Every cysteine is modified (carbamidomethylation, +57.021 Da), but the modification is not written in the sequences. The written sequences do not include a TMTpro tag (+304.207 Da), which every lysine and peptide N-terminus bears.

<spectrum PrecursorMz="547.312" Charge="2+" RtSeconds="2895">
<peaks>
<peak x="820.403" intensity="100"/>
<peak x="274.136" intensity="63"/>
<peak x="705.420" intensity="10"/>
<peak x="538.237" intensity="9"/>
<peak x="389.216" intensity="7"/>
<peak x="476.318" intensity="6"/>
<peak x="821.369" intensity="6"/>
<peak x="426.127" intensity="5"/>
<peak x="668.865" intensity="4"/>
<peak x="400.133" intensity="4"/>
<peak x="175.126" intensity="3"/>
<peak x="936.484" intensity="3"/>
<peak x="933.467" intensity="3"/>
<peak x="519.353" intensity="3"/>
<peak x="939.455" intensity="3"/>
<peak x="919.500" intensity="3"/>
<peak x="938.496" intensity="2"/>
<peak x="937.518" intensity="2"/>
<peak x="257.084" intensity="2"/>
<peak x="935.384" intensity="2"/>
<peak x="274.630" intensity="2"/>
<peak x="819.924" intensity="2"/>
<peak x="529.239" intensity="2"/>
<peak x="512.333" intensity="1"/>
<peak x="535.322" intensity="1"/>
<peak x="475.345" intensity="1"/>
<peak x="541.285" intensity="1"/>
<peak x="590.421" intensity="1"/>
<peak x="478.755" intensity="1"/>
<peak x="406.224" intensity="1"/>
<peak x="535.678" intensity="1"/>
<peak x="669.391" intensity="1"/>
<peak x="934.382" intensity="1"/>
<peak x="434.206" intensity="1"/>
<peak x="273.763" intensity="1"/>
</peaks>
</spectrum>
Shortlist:
#1 TIADVDR, outside chance, 35%
#2 TALDDVR, outside chance, 35%
More than one peptide fits the precursor and some of the fragments.
Precursor neutral mass: 1092.609 Da
Peaks accounted for, taking the likeliest candidate:
| m/z | ion |
|---|---|
| 705.420 | b4 |
| 389.216 | y3 |
| 519.353 | b2 |
| 919.500 | b6 |

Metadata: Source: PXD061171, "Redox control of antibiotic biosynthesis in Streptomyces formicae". Organism: Streptomyces formicae. The sample: material: whole-cell biomass; medium: SFM agar; time: 5 days growth. Cleaved with trypsin. Instrument used: Orbitrap Eclipse. Fragmentation used: CID.